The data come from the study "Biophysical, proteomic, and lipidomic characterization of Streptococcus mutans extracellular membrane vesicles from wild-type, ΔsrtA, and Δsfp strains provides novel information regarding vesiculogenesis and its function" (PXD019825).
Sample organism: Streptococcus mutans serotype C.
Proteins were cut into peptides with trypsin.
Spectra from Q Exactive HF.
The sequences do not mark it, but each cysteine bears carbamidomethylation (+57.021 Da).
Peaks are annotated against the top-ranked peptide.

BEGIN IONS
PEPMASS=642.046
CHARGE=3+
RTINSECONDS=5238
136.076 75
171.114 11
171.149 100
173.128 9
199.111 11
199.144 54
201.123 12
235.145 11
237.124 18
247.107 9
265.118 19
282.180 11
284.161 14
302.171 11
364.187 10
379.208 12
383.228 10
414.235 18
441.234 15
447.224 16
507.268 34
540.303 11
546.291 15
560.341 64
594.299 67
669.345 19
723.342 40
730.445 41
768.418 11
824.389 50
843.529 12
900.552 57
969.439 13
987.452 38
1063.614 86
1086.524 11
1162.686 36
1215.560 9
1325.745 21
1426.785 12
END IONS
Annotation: 136.076 is Imm-Y; 171.114 is internal-GI; 171.149 is a2; 173.128 is internal-SL-CO; 199.144 is b2; 201.123 is internal-SL; 237.124 is internal-TY-CO; 247.107 is internal-TY-H2O; 265.118 is internal-TY; 284.161 is internal-SLT-H2O; 302.171 is internal-SLT; 364.187 is internal-TYV; 414.235 is internal-PTSK; 560.341 is y5; 730.445 is y7; 843.529 is y8; 900.552 is y9; 1063.614 is y10; 1162.686 is y11; 1325.745 is y12; 1426.785 is y13
Top candidate: VVVSLTYVYGIGLPTSKK - high, 99%
Modified residues: none; Chemical formula: C91H150N20O25; Calculated mass: 1923.1081 Da; Backbone bonds with an ion: 9 of 17; Source protein: Small ribosomal subunit protein uS13 (rpsM, Q8DS35); Position in protein: 15-32; Measured neutral mass: 1923.116 Da; Residues the ladder does not order: V3-L5, G12-L13, P14-K18
Looks chimeric with: GNPTLEVEVYTESGAFGR, charge 3, m/z 642.65; its peaks: 379.208 is y3; 507.268 is y5; 594.299 is y6; 723.342 is y7; 824.389 is y8; 987.452 is y9; 1086.524 is y10; 1215.560 is y11